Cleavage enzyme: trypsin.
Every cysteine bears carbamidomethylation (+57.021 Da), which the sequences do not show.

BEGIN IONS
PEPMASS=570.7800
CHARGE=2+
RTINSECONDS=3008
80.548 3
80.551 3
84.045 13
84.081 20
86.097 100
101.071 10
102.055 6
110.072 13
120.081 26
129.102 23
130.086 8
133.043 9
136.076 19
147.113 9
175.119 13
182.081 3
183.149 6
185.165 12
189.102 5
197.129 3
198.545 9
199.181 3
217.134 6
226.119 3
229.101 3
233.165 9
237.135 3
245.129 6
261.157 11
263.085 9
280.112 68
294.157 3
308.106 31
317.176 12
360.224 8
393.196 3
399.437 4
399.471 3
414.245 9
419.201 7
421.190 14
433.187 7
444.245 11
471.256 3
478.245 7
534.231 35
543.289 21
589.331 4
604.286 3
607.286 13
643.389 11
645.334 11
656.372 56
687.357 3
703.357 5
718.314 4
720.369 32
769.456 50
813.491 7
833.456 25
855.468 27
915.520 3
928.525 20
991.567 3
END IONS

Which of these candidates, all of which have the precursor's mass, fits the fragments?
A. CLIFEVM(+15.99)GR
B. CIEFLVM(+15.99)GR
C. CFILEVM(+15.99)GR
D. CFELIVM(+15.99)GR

Best fit: C
How many b and y ions does each candidate match? 3 for A, 2 for B, 7 for C and 4 for D.

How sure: confident
Fragment matches:
| m/z | ion |
|---|---|
| 175.119 | y1 |
| 478.245 | y4 |
| 607.286 | y5 |
| 720.369 | y6 |
| 833.456 | y7 |
| 308.106 | b2 |
| 421.190 | b3 |
| 414.245 | y4-CH4SO |
| 543.289 | y5-CH4SO |
| 656.372 | y6-CH4SO |
| 769.456 | y7-CH4SO |
| 133.043 | a1 |
| 280.112 | a2 |
| 393.196 | a3 |
| 84.045 | E-H2O immonium |
| 86.097 | L/I immonium |
| 102.055 | E immonium |
| 120.081 | F immonium |